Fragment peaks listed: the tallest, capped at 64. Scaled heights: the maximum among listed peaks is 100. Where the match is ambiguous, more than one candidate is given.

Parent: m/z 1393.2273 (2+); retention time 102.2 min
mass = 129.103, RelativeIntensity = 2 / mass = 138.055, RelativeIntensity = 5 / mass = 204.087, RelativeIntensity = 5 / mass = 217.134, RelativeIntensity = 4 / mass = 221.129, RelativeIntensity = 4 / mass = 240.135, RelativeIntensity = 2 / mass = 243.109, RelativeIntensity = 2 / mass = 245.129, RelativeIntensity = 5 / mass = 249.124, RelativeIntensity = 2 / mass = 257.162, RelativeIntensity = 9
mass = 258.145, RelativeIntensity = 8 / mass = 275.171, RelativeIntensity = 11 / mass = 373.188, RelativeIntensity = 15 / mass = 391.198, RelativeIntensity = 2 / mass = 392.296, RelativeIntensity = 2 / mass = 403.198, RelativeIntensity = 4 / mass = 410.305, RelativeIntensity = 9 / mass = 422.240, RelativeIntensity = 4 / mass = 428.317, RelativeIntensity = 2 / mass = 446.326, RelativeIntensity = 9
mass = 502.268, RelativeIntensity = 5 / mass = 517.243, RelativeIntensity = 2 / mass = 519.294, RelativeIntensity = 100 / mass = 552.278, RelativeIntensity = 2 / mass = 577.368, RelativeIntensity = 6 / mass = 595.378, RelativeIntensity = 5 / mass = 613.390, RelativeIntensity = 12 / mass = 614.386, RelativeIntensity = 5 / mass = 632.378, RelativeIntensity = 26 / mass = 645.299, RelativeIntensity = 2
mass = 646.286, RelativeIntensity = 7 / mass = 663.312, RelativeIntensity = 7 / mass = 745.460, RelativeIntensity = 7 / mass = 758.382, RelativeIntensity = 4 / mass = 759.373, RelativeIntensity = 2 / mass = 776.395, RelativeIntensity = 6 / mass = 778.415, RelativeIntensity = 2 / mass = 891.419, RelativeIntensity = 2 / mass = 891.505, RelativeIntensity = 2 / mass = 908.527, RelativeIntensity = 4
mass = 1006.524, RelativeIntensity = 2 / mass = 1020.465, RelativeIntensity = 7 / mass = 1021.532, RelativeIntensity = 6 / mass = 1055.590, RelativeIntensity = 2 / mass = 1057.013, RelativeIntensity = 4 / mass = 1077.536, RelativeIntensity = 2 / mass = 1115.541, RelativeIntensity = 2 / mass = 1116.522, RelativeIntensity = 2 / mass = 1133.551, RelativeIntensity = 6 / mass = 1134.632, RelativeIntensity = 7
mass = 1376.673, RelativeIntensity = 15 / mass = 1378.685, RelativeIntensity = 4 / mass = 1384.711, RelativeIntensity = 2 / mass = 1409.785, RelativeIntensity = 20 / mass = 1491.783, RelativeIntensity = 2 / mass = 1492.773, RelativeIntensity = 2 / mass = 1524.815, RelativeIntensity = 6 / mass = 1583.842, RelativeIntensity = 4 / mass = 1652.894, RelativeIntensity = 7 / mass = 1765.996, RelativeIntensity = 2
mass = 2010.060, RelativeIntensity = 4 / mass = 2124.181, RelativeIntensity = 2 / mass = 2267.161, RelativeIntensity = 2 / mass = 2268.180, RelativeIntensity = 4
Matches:
* TFTANQIDEIKDPSGLFYILPFQK (very high, 99%)
Mods: none
Elemental formula: C131H197N29O38
Calculated monoisotopic mass: 2784.4374 Da
Bonds covered: 15 of 23
From protein: Actin-related protein 6 (ACTR6, Q9GZN1)
Protein positions: 39-62
Organism: Homo sapiens
Annotation: 519.294 y4 | 632.378 y5 | 1409.785 y12 | 1376.673 b12 | 373.188 internal PFQ | 275.171 y2 | 257.162 y2-H2O | 258.145 y2-NH3 | 1020.465 b9 | 1652.894 y14 | 646.286 b6-NH3 | 663.312 b6 | 745.460 y6 | 1133.551 b10 | 1524.815 y13 | 776.395 b7 | 502.268 y4-NH3 | 245.129 internal PF | 221.129 a2 | 422.240 y3 | 403.198 b4-H2O | 2010.060 y17 | 908.527 y7 | 758.382 b7-H2O | 217.134 internal PF-CO | 2268.180 b20 iso1 | 249.124 b2 | 2267.161 b20 | 1055.590 y8 | 759.373 b7-NH3 | 891.505 y7-NH3 | 1765.996 y15 | 129.103 y1-H2O | 1116.522 b10-NH3 | 517.243 b5-H2O | 243.109 internal NQ | 1115.541 b10-H2O | 891.419 b8 | 1077.536 b19^2 | 1384.711 prec-NH3^2 | 645.299 b6-H2O

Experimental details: Sample source (organism): Homo sapiens. Peptides were generated by digestion with trypsin. Fragmentation was done with HCD.